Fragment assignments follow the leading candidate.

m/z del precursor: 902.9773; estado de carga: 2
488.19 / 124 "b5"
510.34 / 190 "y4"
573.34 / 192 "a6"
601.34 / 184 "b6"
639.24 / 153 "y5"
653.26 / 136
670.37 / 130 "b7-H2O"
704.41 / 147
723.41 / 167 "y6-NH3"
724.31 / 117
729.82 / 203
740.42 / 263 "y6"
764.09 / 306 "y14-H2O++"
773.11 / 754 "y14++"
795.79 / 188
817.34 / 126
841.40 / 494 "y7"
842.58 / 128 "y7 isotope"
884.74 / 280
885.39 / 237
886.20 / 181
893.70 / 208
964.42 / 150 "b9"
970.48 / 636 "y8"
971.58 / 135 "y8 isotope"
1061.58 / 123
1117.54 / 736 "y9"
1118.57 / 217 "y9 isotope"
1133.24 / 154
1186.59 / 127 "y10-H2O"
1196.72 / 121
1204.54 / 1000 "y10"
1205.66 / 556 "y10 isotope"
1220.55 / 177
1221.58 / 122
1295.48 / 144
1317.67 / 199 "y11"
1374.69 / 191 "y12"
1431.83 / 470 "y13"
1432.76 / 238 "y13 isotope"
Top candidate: LFIGGLSFETTEESLR(+6.02)
Estimated confidence: almost certain, 99%
Precursor mass error: +2.8 ppm; Share of listed intensity explained: 74%; Bonds covered: 11 of 15; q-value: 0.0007; Source protein: Heterogeneous nuclear ribonucleoproteins A2/B1 (Hnrnpa2b1, O88569); Residues: 23-38; Taxon: Mus musculus; Order taken from the database: L1-F2, E13-R16

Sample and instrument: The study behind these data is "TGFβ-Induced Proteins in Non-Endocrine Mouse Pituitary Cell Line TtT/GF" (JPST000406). Sample origin: Mus musculus. Experimental condition: strain: TtT/GF; material: cultured cells; silac mix: vehicle (light) and SB431542 TGFβ receptor I inhibitor (heavy); fraction: fraction 3. Protease: trypsin. The data come from LTQ Orbitrap. The fragment scans are low resolution (about ±0.5 m/z).